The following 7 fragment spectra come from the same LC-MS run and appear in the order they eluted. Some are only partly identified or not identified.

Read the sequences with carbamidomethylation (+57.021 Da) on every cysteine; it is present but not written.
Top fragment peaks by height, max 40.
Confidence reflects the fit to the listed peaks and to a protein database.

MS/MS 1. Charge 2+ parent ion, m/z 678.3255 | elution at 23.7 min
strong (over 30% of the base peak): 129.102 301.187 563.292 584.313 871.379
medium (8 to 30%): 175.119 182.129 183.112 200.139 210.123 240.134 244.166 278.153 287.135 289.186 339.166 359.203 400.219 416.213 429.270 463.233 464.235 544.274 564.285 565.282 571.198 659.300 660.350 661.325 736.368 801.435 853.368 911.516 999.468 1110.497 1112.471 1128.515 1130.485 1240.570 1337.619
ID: QVEKPDDQN[+0.9840]GPK (99%)
Chemical formula: C56H90N16O23
Neutral mass: 1354.636 Da
Ion assignments: 871.38 is y8 | 129.10 is y1-H2O | 301.19 is y3 | 200.14 is a2 | 1128.52 is y10 | 853.37 is y8-H2O | 999.47 is y9 | 571.20 is PDDQN[+0.9840] internal | 210.12 is b2-H2O | 416.21 is y4 | 339.17 is b3-H2O | 1110.50 is y10-H2O | 244.17 is y2 | 544.27 is y5 | 659.30 is y6

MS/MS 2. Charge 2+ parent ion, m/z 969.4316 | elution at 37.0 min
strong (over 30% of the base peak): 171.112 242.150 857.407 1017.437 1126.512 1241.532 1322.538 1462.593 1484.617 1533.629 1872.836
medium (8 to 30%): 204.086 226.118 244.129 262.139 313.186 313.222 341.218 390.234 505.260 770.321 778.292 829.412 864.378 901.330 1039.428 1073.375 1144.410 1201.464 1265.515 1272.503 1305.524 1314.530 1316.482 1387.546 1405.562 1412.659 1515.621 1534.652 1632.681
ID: AVAVAGM[+15.9949]GPEPGDDQDKDK and a sodium ion in place of a proton (+21.982 Da), position not fixed by the fragments (90%)
Neutral mass: 1936.849 Da
Ion assignments: 242.15 is b3 | 1241.53 is b14-CH4SO | 171.11 is b2 | 1484.62 is b16-CH4SO | 857.41 is b10-CH4SO | 1126.51 is b13-CH4SO | 1462.59 is y14-CH4SO | 1017.44 is y9 | 1533.63 is y15-CH4SO | 1322.54 is y12 | 390.23 is y3 | 313.22 is a4 | 262.14 is y2 | 341.22 is b4 | 1265.52 is y11 | 505.26 is y4 | 1305.52 is b14 | 244.13 is y2-H2O

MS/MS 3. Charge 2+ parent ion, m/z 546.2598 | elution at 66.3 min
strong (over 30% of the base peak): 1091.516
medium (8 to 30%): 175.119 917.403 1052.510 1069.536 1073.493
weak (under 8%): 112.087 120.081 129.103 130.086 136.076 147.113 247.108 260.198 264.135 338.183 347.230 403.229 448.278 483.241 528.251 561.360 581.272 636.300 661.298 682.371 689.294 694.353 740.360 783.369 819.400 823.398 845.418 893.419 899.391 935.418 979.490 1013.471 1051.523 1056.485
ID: not identified
Neutral mass: 1090.505 Da

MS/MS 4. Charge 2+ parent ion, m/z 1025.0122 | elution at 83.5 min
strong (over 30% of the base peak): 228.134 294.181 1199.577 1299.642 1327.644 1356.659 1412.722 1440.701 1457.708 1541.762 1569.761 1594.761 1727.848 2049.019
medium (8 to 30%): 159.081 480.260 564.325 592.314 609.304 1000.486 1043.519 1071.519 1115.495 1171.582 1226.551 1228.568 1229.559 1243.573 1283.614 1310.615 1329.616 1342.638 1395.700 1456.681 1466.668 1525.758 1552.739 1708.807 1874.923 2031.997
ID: INLNHTLNEQQIEWFK plus a sodium ion in place of a proton (+21.982 Da), site not determined (90%)
Neutral mass: 2048.010 Da
Ion assignments: 1569.76 is b13 | 1327.64 is b11 | 1457.71 is y11 | 1541.76 is a13 | 2049.02 is parent | 1594.76 is y12 | 1356.66 is y10 | 228.13 is b2 | 1299.64 is a11 | 1199.58 is b10 | 294.18 is y2 | 1708.81 is y13 | 1243.57 is y9 | 1310.62 is b11-NH3 | 1552.74 is b13-NH3 | 480.26 is y3 | 1071.52 is b9 | 609.30 is y4 | 1171.58 is a10 | 1043.52 is a9 | 1226.55 is y9-NH3

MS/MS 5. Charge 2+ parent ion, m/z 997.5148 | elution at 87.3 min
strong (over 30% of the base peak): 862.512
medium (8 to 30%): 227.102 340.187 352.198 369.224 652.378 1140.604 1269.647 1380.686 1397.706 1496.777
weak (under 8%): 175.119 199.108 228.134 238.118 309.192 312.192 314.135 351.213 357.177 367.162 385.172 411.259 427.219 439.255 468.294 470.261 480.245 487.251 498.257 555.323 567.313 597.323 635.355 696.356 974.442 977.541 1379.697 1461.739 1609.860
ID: no peptide assigned
Neutral mass: 1993.015 Da

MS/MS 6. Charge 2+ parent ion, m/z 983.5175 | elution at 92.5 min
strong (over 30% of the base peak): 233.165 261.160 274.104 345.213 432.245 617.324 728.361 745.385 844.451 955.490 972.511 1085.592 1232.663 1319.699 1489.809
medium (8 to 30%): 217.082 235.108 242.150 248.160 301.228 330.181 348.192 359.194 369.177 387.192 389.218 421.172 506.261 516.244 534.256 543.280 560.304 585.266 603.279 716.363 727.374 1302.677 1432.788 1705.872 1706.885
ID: none found
Neutral mass: 1965.020 Da

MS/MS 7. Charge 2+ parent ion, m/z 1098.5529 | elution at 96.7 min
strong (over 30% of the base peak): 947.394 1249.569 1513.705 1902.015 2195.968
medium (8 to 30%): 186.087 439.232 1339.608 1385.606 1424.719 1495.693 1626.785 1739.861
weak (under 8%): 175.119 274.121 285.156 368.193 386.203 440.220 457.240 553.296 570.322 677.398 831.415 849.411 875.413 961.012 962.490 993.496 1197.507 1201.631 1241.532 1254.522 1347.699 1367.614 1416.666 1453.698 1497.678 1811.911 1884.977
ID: ANVTALLPMYENLPSENAVK and a sodium ion in place of a proton (+21.982 Da), position not fixed by the fragments (40%)
Neutral mass: 2195.091 Da
Ion assignments: 1513.71 is y13 | 1626.79 is y14 | 186.09 is b2 | 1739.86 is y15 | 1495.69 is y13-H2O | 439.23 is b5-H2O | 368.19 is b4-H2O | 570.32 is b6 | 993.50 is y9 | 553.30 is b6-NH3 | 457.24 is b5 | 285.16 is b3 | 440.22 is b5-NH3 | 386.20 is b4

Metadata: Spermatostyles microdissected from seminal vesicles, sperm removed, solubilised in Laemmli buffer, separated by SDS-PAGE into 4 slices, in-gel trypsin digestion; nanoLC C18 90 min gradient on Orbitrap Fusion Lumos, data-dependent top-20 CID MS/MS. Sample conditions: organism: Cuerna striata; material: spermatostyles (pooled from several males); extract: SDS-PAGE gel slice, in-gel tryptic digest; fraction: gel slice 2. Protease for the digest: trypsin. Mass spectrometer used: Orbitrap Fusion Lumos.